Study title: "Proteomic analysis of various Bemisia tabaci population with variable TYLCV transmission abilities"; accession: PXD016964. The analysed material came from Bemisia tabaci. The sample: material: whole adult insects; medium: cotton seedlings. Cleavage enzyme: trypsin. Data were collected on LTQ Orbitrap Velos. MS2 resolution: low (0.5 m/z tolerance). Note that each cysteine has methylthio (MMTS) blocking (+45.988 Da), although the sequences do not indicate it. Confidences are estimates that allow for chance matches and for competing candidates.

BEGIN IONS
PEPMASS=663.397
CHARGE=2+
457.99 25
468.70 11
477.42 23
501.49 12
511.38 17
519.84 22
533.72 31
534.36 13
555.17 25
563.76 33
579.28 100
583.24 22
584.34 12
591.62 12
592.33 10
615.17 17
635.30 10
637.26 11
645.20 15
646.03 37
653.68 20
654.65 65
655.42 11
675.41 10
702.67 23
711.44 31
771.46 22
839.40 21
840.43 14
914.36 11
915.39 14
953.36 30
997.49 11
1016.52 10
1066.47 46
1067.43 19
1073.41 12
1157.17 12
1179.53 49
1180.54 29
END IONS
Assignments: 615.17: y5, 771.46: y7 +GV, 997.49: y9 +LI, 555.17: b5, 711.44: b7 +GV, 839.40: b8 +Q, 953.36: b9 +N, 1066.47: b10 +L, 533.72: b10++, 1179.53: b11 +I, 654.65: parent-H2O++, 840.43: b8 M+1, 1067.43: b10 M+1, 1180.54: b11 M+1
Peptide candidates:
1. GRDLIGVQNLIK (confidence 98%)
Modifications: none
Elemental formula: C58H104N18O17
Calculated monoisotopic mass: 1324.7827 Da
Matched intensity: 45%
Bond coverage: 7 of 11
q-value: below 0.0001
Taxon: Bemisia tabaci